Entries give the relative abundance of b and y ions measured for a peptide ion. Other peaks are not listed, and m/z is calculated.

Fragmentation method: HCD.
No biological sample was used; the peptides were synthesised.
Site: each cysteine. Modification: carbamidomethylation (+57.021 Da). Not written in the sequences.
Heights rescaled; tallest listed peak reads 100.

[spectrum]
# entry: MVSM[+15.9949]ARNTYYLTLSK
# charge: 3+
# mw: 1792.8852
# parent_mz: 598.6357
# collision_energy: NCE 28
1. 147.1128 ... 6.0 <y1>
2. 231.1162 ... 17.0 <b2>
3. 234.1448 ... 9.0 <y2>
4. 347.2289 ... 5.0 <y3>
5. 448.2766 ... 5.0 <y4>
6. 454.2099 ... 1.0 <b8^2+>
7. 561.3607 ... 6.0 <y5>
8. 665.3617 ... 4.0 <y11^2+>
9. 724.4240 ... 10.0 <y6>
10. 738.8794 ... 4.0 <y12^2+>
11. 782.3954 ... 100.0 <y13^2+>
12. 831.9296 ... 30.0 <y14^2+>
13. 887.4873 ... 3.0 <y7>
14. 907.4124 ... 2.0 <b8>
15. 1070.4757 ... 1.0 <b9>

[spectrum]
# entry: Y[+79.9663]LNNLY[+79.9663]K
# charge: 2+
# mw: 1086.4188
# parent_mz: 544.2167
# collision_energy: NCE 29
1. 147.1128 ... 31.0 <y1>
2. 357.1210 ... 53.0 <b2>
3. 390.1425 ... 52.0 <y2>
4. 471.1639 ... 10.0 <b3>
5. 503.2265 ... 11.0 <y3>
6. 617.2695 ... 34.0 <y4>
7. 731.3124 ... 100.0 <y5>

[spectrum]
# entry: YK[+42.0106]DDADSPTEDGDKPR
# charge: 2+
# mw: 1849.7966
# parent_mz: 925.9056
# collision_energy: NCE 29
1. 175.1190 ... 4.0 <y1>
2. 272.1717 ... 36.0 <y2>
3. 334.1761 ... 73.0 <b2>
4. 400.2667 ... 50.0 <y3>
5. 449.2031 ... 35.0 <b3>
6. 551.2622 ... 4.0 <y10^2+>
7. 564.2300 ... 27.0 <b4>
8. 572.3151 ... 54.0 <y5>
9. 635.2672 ... 11.0 <b5>
10. 687.3420 ... 22.0 <y6>
11. 701.8077 ... 5.0 <y13^2+>
12. 750.2941 ... 27.0 <b6>
13. 759.3212 ... 15.0 <y14^2+>
14. 816.3846 ... 10.0 <y7>
15. 837.3261 ... 10.0 <b7>
16. 844.3739 ... 19.0 <y15^2+>
17. 1014.4850 ... 100.0 <y9>
18. 1101.5171 ... 92.0 <y10>
19. 1216.5441 ... 42.0 <y11>
20. 1279.4961 ... 9.0 <b11>
21. 1287.5812 ... 33.0 <y12>
22. 1402.6080 ... 18.0 <y13>
23. 1517.6350 ... 53.0 <y14>

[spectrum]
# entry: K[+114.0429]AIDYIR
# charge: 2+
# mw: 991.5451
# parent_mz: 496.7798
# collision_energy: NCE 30
1. 175.1190 ... 13.0 <y1>
2. 288.2030 ... 7.0 <y2>
3. 314.1823 ... 16.0 <b2>
4. 427.2664 ... 14.0 <b3>
5. 451.2664 ... 27.0 <y3>
6. 542.2933 ... 4.0 <b4>
7. 566.2933 ... 44.0 <y4>
8. 679.3774 ... 100.0 <y5>
9. 705.3566 ... 3.0 <b5>
10. 750.4145 ... 62.0 <y6>
11. 818.4407 ... 3.0 <b6>

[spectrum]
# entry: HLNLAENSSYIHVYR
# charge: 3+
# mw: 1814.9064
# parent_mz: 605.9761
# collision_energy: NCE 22
1. 175.1190 ... 10.5 <y1>
2. 251.1503 ... 79.0 <b2>
3. 275.1608 ... 3.5 <b5^2+>
4. 287.6584 ... 28.1 <y4^2+>
5. 338.1823 ... 21.1 <y2>
6. 339.6821 ... 3.5 <b6^2+>
7. 344.2005 ... 17.5 <y5^2+>
8. 365.1932 ... 7.0 <b3>
9. 396.7036 ... 8.8 <b7^2+>
10. 425.7321 ... 17.5 <y6^2+>
11. 437.2507 ... 22.8 <y3>
12. 440.2196 ... 17.5 <b8^2+>
13. 469.2481 ... 14.0 <y7^2+>
14. 478.2773 ... 14.0 <b4>
15. 483.7356 ... 3.5 <b9^2+>
16. 512.7642 ... 12.3 <y8^2+>
17. 549.3143 ... 15.8 <b5>
18. 565.2673 ... 5.3 <b10^2+>
19. 569.7856 ... 21.1 <y9^2+>
20. 574.3096 ... 75.4 <y4>
21. 621.8093 ... 5.3 <b11^2+>
22. 634.3069 ... 12.3 <y10^2+>
23. 669.8255 ... 19.3 <y11^2+>
24. 678.3569 ... 14.0 <b6>
25. 687.3937 ... 33.3 <y5>
26. 690.3387 ... 29.8 <b12^2+>
27. 726.3675 ... 19.3 <y12^2+>
28. 739.8730 ... 15.8 <b13^2+>
29. 783.3890 ... 100.0 <y13^2+>
30. 792.3999 ... 8.8 <b7>
31. 821.4046 ... 5.3 <b14^2+>
32. 839.9310 ... 28.1 <y14^2+>
33. 850.4570 ... 19.3 <y6>
34. 879.4319 ... 10.5 <b8>
35. 937.4890 ... 12.3 <y7>
36. 966.4639 ... 12.3 <b9>
37. 1024.5210 ... 5.3 <y8>
38. 1129.5272 ... 14.0 <b10>
39. 1138.5640 ... 5.3 <y9>
40. 1242.6113 ... 5.3 <b11>
41. 1267.6066 ... 1.8 <y10>

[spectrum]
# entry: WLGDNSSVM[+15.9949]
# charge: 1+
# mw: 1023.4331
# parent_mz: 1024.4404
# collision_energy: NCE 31
1. 166.0532 ... 98.0 <y1>
2. 265.1216 ... 100.0 <y2>
3. 300.1707 ... 46.0 <b2>
4. 352.1537 ... 41.0 <y3>
5. 439.1857 ... 33.0 <y4>
6. 472.2191 ... 36.0 <b4>
7. 586.2620 ... 22.0 <b5>
8. 673.2940 ... 22.0 <b6>
9. 725.2770 ... 44.0 <y7>
10. 859.3945 ... 26.0 <b8>

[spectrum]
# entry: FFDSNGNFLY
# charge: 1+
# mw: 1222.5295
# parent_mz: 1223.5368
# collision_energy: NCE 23
1. 410.1711 ... 4.0 <b3>
2. 497.2031 ... 2.0 <b4>
3. 556.2766 ... 1.0 <y4>
4. 611.2460 ... 11.0 <b5>
5. 613.2980 ... 3.0 <y5>
6. 668.2675 ... 9.0 <b6>
7. 727.3409 ... 8.0 <y6>
8. 782.3104 ... 31.0 <b7>
9. 814.3730 ... 12.0 <y7>
10. 929.3788 ... 100.0 <b8>
11. 1042.4629 ... 100.0 <b9>
12. 1076.4684 ... 1.0 <y9>

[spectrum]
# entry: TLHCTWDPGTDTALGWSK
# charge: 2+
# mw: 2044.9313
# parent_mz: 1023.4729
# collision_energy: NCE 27
1. 147.1128 ... 3.8 <y1>
2. 234.1448 ... 13.2 <y2>
3. 352.1979 ... 32.1 <b3>
4. 420.2242 ... 5.7 <y3>
5. 477.2456 ... 18.9 <y4>
6. 512.2286 ... 17.0 <b4>
7. 590.3297 ... 9.4 <y5>
8. 613.2762 ... 11.3 <b5>
9. 661.3668 ... 3.8 <y6>
10. 762.4145 ... 9.4 <y7>
11. 799.3556 ... 9.4 <b6>
12. 877.4414 ... 3.8 <y8>
13. 914.3825 ... 66.0 <b7>
14. 916.4070 ... 50.9 <y16^2+>
15. 1035.5105 ... 5.7 <y10>
16. 1132.5634 ... 100.0 <y11>
17. 1247.5902 ... 18.9 <y12>
18. 1433.6696 ... 11.3 <y13>
19. 1456.6162 ... 1.9 <b13>
20. 1534.7173 ... 13.2 <y14>
21. 1569.7002 ... 5.7 <b14>
22. 1694.7479 ... 11.3 <y15>
23. 1812.8010 ... 3.8 <b16>

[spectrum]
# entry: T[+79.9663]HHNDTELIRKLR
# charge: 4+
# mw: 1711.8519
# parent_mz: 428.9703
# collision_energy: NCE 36
1. 175.1190 ... 64.0 <y1>
2. 286.7032 ... 9.0 <y4^2+>
3. 288.2030 ... 17.0 <y2>
4. 343.2452 ... 35.0 <y5^2+>
5. 399.7873 ... 94.0 <y6^2+>
6. 416.2980 ... 25.0 <y3>
7. 464.3085 ... 100.0 <y7^2+>
8. 465.6003 ... 6.0 <y11^3+>
9. 511.2866 ... 8.0 <y12^3+>
10. 514.8324 ... 71.0 <y8^2+>
11. 572.3458 ... 24.0 <y9^2+>
12. 629.3673 ... 26.0 <y10^2+>
13. 697.8968 ... 9.0 <y11^2+>

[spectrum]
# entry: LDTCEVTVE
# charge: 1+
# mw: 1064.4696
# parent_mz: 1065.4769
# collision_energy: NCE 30
1. 148.0604 ... 5.0 <y1>
2. 229.1183 ... 38.0 <b2>
3. 247.1288 ... 16.0 <y2>
4. 330.1660 ... 65.0 <b3>
5. 490.1966 ... 100.0 <b4>
6. 619.2392 ... 94.0 <b5>
7. 718.3076 ... 39.0 <b6>
8. 819.3553 ... 22.0 <b7>

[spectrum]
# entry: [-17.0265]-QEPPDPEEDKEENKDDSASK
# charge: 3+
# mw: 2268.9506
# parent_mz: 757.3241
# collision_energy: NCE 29
1. 147.1128 ... 4.4 <y1>
2. 234.1448 ... 6.7 <y2>
3. 241.0819 ... 4.4 <b2>
4. 338.1347 ... 13.3 <b3>
5. 392.2140 ... 11.1 <y4>
6. 432.7065 ... 4.4 <y8^2+>
7. 507.2409 ... 4.4 <y5>
8. 561.7491 ... 2.2 <y10^2+>
9. 622.2679 ... 6.7 <y6>
10. 625.7966 ... 6.7 <y11^2+>
11. 683.3101 ... 4.4 <y12^2+>
12. 747.8314 ... 8.9 <y13^2+>
13. 812.3527 ... 4.4 <y14^2+>
14. 860.8790 ... 100.0 <y15^2+>
15. 864.4058 ... 4.4 <y8>
16. 918.3925 ... 11.1 <y16^2+>
17. 966.9189 ... 42.2 <y17^2+>
18. 993.4484 ... 4.4 <y9>
19. 1015.4453 ... 8.9 <y18^2+>
20. 1122.4910 ... 4.4 <y10>

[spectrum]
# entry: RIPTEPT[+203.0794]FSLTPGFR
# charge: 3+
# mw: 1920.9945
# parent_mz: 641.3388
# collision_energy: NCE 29
1. 175.1190 ... 11.0 <y1>
2. 238.6344 ... 18.0 <y4^2+>
3. 270.1924 ... 11.0 <b2>
4. 289.1583 ... 8.0 <y5^2+>
5. 347.6978 ... 1.0 <b6^2+>
6. 379.2088 ... 5.0 <y3>
7. 389.2163 ... 2.0 <y7^2+>
8. 462.7505 ... 10.0 <y8^2+>
9. 468.2929 ... 2.0 <b4>
10. 476.2616 ... 100.0 <y4>
11. 577.3093 ... 60.0 <y5>
12. 597.3355 ... 55.0 <b5>
13. 690.3933 ... 32.0 <y6>
14. 694.3882 ... 1.0 <b6>
15. 777.4254 ... 63.0 <y7>
16. 924.4938 ... 33.0 <y8>
17. 998.5153 ... 9.0 <b7>
18. 1145.5837 ... 4.0 <b8>
19. 1232.6157 ... 4.0 <b9>